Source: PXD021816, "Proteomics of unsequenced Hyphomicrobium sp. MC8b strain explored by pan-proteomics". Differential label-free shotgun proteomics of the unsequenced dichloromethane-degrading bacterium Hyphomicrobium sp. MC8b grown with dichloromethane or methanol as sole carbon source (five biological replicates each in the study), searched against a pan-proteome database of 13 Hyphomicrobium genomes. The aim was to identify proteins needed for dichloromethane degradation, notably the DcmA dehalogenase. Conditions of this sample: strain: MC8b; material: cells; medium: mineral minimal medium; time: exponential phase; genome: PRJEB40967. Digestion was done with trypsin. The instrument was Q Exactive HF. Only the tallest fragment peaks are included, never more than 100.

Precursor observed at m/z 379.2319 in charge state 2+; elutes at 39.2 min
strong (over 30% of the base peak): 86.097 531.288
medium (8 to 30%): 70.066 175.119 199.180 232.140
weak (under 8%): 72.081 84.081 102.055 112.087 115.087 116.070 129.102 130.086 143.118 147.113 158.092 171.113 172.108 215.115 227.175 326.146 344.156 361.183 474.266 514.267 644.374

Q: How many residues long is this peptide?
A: Peptide length = 7 residues.

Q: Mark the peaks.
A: 86.10 (immonium L/I) | 102.06 (immonium E) | 112.09 (immonium R-17) | 143.12 (int(IG-28)) | 158.09 (y(1)-17) | 171.11 (int(IG)) | 175.12 (y(1)) | 199.18 (a(2)) | 215.12 (y(2)-17) | 227.18 (b(2)) | 232.14 (y(2)) | 344.16 (y(3)-17) | 361.18 (y(3)) | 474.27 (y(4)) | 514.27 (y(5)-17) | 531.29 (y(5)) | 644.37 (y(6))

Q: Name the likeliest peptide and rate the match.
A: LIGLEGR 99%

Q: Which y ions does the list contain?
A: y1, y2, y3, y4, y5 and y6.

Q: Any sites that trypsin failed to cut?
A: Missed sites: 0.

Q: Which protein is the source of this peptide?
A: RNA polymerase sigma factor RpoD (rpoD, A0A1I7NWS9, Hyphomicrobium facile), residues 326 to 332; number of other genes with the same peptide: 2.